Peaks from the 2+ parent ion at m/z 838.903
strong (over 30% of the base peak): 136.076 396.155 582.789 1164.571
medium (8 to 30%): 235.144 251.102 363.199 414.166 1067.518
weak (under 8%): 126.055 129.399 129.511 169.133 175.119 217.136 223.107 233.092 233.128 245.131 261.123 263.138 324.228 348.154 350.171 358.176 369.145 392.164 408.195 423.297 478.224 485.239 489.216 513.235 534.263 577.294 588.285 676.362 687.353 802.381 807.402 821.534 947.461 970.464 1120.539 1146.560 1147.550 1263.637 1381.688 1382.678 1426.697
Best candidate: YSYVPPYMVVDTSR (confidence 99%)
PTMs: none; Formula: C77H113N17O23S; Share of listed intensity explained: 93%; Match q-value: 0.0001; Precursor neutral mass: 1675.791 Da; Order taken from the database: Y1-S2, T12-S13
What each peak is: imm. Y at 136.076 | y1 at 175.119 | a2 at 223.107 | b2-H2O at 233.092 | internal PY-CO at 233.128 | internal YV-CO at 235.144 | b2 at 251.102 | internal PY at 261.123 | internal YV at 263.138 | internal SYV at 350.171 | internal PPY at 358.176 | y3 at 363.199 | internal PYM at 392.164 | b3-H2O at 396.155 | b3 at 414.166 | y4 at 478.224 | a4 at 485.239 | internal PPYM at 489.216 | b4 at 513.235 | y9++ at 534.263 | y5 at 577.294 | y10++ at 582.789 | internal PPYMV at 588.285 | y6 at 676.362 | internal PPYMVV at 687.353 | y7 at 807.402 | y8 at 970.464 | y9 at 1067.518 | y10-H2O at 1146.560 | y10-NH3 at 1147.550 | y10 at 1164.571 | y11 at 1263.637 | y12 at 1426.697

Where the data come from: The sample: organism: Metallosphaera javensis; material: whole cells; treatment: none (host monoculture). Proteins were subjected to digestion with trypsin. MS2 spectra: HCD, acquired on Orbitrap Exploris 480.